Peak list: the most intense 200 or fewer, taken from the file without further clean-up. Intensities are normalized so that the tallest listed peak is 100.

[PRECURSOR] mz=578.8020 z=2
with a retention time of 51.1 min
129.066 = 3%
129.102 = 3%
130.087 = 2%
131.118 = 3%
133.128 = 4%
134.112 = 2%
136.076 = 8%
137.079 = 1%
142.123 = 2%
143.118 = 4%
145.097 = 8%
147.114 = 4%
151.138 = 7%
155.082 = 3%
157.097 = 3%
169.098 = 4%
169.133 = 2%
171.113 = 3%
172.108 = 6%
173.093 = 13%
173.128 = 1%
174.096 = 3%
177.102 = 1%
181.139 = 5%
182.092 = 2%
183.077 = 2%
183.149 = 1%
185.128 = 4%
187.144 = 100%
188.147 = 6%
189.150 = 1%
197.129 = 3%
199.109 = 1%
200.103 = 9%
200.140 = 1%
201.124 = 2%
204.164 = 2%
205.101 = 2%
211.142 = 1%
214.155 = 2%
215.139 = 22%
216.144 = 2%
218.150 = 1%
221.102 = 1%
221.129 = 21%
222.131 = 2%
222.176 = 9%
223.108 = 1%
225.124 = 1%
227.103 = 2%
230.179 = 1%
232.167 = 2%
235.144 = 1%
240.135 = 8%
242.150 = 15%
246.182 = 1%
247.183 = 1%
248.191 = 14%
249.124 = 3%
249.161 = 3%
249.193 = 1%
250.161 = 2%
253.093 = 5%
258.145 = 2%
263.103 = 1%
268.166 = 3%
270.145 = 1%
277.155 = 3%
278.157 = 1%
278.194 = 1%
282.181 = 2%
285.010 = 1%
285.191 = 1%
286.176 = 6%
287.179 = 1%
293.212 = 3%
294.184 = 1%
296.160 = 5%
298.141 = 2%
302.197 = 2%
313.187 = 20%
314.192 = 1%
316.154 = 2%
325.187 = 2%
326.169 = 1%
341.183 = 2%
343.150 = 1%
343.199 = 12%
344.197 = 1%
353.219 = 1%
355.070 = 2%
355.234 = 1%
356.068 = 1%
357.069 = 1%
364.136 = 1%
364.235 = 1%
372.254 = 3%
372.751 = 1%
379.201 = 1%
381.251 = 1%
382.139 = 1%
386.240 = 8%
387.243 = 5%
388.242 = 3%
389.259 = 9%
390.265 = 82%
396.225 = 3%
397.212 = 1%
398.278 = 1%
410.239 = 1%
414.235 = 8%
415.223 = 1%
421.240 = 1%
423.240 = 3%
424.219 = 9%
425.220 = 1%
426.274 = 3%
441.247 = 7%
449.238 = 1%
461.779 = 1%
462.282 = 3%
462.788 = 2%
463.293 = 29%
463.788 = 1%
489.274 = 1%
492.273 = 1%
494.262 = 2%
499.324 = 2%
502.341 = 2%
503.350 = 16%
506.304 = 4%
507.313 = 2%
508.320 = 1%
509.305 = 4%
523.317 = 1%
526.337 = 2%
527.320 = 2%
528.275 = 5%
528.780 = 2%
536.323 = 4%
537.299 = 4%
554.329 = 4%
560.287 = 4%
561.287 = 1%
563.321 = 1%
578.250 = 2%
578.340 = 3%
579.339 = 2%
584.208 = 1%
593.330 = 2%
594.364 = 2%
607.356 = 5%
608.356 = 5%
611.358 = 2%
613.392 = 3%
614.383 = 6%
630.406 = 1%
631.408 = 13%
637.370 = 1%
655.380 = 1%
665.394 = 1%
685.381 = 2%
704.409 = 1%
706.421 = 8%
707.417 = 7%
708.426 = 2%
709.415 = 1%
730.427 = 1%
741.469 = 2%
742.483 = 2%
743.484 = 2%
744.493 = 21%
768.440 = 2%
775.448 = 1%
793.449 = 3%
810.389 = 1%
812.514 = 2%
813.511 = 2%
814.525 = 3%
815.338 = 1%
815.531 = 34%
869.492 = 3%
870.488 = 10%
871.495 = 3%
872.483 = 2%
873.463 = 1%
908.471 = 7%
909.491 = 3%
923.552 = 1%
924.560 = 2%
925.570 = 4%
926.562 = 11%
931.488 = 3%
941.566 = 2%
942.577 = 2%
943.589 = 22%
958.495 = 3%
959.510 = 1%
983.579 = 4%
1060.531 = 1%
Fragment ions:
y(1): 151.138
y(2): 248.191
y(4): 494.262
y(5): 593.330
y(6): 706.421
y(7): 793.449
y(8): 908.471
y(9)^2+: 528.275
b(2): 249.124
y(1)-H2O: 133.128
y(1)-NH3: 134.112
y(2)-H2O: 230.179
y(7)-H2O: 775.448
a(2): 221.129
a(2) isotope: 222.131
y(2) isotope: 249.193
y(9)^2+ isotope: 528.780
Peptide matches: {"TFDSIVMDPK[Label:2H(4)]": 0.80}
Neutral mass: 1155.589 Da

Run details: Taxon: Homo sapiens. Experimental condition: strain: HAP1; material: cells; dose: 5 µM; time: 4 hours; extract: diGly (ubiquitin remnant) peptide enrichment. Protease used: trypsin. Mass spectrometer: Q Exactive Plus. Fragmentation method: HCD.